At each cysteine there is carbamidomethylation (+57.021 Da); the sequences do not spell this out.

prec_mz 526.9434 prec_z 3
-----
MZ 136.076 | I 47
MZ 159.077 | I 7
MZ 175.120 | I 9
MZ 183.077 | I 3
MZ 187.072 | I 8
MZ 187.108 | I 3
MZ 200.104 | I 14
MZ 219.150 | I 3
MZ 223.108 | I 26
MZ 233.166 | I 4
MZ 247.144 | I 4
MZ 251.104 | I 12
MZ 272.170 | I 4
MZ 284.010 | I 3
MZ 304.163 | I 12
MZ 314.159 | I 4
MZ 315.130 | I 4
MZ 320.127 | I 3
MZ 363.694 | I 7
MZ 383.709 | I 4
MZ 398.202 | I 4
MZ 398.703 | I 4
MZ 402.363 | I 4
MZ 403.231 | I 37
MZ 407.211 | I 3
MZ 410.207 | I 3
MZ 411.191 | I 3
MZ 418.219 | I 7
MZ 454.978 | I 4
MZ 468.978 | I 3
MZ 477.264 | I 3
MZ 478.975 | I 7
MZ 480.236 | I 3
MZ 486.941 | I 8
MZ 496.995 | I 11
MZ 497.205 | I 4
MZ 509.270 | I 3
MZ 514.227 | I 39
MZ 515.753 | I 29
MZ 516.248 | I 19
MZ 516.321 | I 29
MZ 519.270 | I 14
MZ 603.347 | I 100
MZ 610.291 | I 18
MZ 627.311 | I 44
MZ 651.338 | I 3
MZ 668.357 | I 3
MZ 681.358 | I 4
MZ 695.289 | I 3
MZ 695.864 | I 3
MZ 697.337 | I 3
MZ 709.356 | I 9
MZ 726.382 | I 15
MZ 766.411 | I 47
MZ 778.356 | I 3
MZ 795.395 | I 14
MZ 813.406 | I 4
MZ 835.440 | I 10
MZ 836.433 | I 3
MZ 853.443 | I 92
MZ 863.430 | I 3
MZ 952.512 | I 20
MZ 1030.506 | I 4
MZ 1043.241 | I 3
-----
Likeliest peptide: AQENALVSYSLVER, probability 99%
PTMs: none; Formula: C68H111N19O24; Precursor error: +2.2 ppm; Backbone bonds with an ion: 10 of 13; Precursor neutral mass: 1577.808 Da; Stretches of unproven order: A1-Q2, E3-A5
Peaks accounted for: 175.120: y1; 304.163: y2; 403.231: y3; 516.321: y4; 603.347: y5; 766.411: y6; 383.709: y6++; 853.443: y7; 952.512: y8; 200.104: b2; 514.227: b5; 627.311: b6; 726.382: b7; 813.406: b8; 835.440: y7-H2O; 418.219: y7-H2O++; 681.358: y12-H2O++; 183.077: b2-NH3; 497.205: b5-NH3; 610.291: b6-NH3; 709.356: b7-NH3; 795.395: b8-H2O; 187.108: int(VS); 223.108: int(SY-CO); 251.104: int(SY); 315.130: int(ENA); 136.076: imm(Y)

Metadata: The material is from Homo sapiens. The method of fragmentation was HCD.